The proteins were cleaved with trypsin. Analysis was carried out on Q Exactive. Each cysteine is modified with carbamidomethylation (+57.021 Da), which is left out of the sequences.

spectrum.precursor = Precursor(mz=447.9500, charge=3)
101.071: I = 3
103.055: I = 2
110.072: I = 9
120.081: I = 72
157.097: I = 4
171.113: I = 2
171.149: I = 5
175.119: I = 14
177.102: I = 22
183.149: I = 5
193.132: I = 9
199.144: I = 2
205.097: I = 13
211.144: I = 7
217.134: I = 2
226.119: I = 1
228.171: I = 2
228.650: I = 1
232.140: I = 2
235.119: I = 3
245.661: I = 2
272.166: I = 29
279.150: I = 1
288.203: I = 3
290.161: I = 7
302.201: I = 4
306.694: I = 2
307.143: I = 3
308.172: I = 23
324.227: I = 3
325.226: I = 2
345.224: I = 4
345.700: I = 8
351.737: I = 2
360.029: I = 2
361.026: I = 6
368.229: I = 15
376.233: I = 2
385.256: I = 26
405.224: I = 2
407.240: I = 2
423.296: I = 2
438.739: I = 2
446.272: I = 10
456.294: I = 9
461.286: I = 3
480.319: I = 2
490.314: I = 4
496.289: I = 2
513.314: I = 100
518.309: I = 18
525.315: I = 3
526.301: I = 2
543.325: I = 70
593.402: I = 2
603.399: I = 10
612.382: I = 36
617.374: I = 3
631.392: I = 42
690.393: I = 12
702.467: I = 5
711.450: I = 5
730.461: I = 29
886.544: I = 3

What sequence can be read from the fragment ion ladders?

For the precursor at m/z 447.9500 in charge state 3+, the neutral mass is 1340.828 Da.

The y series goes from the C-terminus, and its starting value is water plus a proton (19.018):
y1 175.119: +156.101 = R
y2 288.203: +113.084 = L/I
y3 385.256: +97.053 = P
y4 456.294: +71.038 = A
y5 513.314: +57.020 = G
y6 612.382: +99.068 = V
y7 711.450: +99.068 = V
Last y ion to whole peptide (MH+): 630.39 = a gap of unknown composition

b ions in order from the N-terminus, measured from a proton (1.007):
b2 171.113: +170.106 = a gap that may be A + V, or G + L/I (this step gives no order)
b3 308.172: +137.059 = H
b4 405.224: +97.052 = P
b5 518.309: +113.085 = L/I
b6 631.392: +113.083 = L/I
b7 730.461: +99.069 = V
b 886.544: +156.083 = a gap that may be R, or G + V (this step gives no order)

Together the steps give [170.106]HPLLVVGAPLR, with each open stretch written as its mass. Mass does not tell L from I, so L stands for either.

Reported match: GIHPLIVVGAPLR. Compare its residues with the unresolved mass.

GI weighs 170.106, for the gap of 170.106.
Total: 1340.829 Da calculated, 1340.828 Da from the precursor.

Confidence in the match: 99%
Peak annotations:
110.072  immonium H
157.097  internal VG
171.113  b2
171.149  internal VV-CO
175.119  y1
183.149  internal PL-CO
193.132  y3^2
199.144  internal VV
211.144  internal PL
226.119  internal GAP
228.650  y4^2
235.119  internal HP
288.203  y2
290.161  b3-H2O
306.694  y6^2
308.172  b3
324.227  internal PLI
368.229  y3-NH3
385.256  y3
405.224  b4
423.296  internal PLIV
456.294  y4
461.286  internal IHPL
490.314  a5
496.289  y5-NH3
513.314  y5
518.309  b5
603.399  a6
612.382  y6
631.392  b6
702.467  a7
711.450  y7
730.461  b7
886.544  b9
Probable second peptide in the scan: GFFPTLGR (2+), giving b2 205.097, y2 232.140, y3 345.224, y4 446.272, y5 543.325, y6 690.393